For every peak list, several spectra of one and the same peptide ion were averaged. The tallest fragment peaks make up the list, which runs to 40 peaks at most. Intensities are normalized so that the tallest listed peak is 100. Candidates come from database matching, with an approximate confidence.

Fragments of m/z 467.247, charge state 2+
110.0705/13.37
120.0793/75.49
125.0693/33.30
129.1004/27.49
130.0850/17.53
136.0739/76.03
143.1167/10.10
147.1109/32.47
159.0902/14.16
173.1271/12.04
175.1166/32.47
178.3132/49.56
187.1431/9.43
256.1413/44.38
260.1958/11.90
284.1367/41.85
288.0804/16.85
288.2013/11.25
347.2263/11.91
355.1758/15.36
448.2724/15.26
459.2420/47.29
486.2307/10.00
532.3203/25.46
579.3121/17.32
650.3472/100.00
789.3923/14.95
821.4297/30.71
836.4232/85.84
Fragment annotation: 129.1004 y1-H2O, 130.0850 y1-NH3, 147.1109 y1, 159.0902 imm. W, 256.1413 a2, 260.1958 y2, 284.1367 b2, 347.2263 y3, 355.1758 b3, 448.2724 y4, 579.3121 y5, 650.3472 y6, 836.4232 y7
Best match: PWAMTSLK
Match probability: 99%
Modified residues: none
From protein: Aminopeptidase N (pepN, P04825)
Position in protein: 224-231
Order not shown by the fragments: none

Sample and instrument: The sample comes from Escherichia coli. The spectra were recorded with HCD fragmentation.